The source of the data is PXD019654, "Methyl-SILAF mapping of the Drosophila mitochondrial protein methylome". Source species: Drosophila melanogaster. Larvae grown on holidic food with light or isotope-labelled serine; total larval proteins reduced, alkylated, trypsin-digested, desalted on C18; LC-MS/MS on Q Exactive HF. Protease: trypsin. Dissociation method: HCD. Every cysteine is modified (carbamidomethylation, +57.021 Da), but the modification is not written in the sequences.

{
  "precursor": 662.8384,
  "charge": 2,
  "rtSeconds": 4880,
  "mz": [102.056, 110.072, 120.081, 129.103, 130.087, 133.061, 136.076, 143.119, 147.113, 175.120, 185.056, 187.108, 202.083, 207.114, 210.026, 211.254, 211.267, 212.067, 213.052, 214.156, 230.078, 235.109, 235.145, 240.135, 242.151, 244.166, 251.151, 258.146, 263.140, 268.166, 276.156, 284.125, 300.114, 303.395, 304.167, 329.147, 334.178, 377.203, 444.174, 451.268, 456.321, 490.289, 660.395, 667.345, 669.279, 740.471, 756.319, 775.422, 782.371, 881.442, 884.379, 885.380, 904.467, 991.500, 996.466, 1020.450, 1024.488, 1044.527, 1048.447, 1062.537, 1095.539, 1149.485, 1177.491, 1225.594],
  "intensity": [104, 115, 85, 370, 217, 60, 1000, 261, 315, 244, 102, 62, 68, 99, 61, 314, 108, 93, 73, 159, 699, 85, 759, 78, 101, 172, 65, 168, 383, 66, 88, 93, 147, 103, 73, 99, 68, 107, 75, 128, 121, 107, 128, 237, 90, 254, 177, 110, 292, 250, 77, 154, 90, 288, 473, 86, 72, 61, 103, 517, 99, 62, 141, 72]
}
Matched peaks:
147.11	y1
276.16	y2
377.20	y3
490.29	y4
660.40	y6
775.42	y7
904.47	y8
991.50	y9
1062.54	y10
1225.59	y11
263.14	b2
334.18	b3
129.10	y1-H2O
130.09	y1-NH3
258.15	y2-H2O
1044.53	y10-H2O
235.15	a2
102.06	E immonium
136.08	Y immonium
Top hit: VYASEDGLLTEK
Confidence in the match: high, 99%
Chemical formula: C58H93N13O22
Precursor error: +4.9 ppm
Species: Drosophila melanogaster
Cleavage: one end was not made by the enzyme
Residues the ladder does not order: G7-L8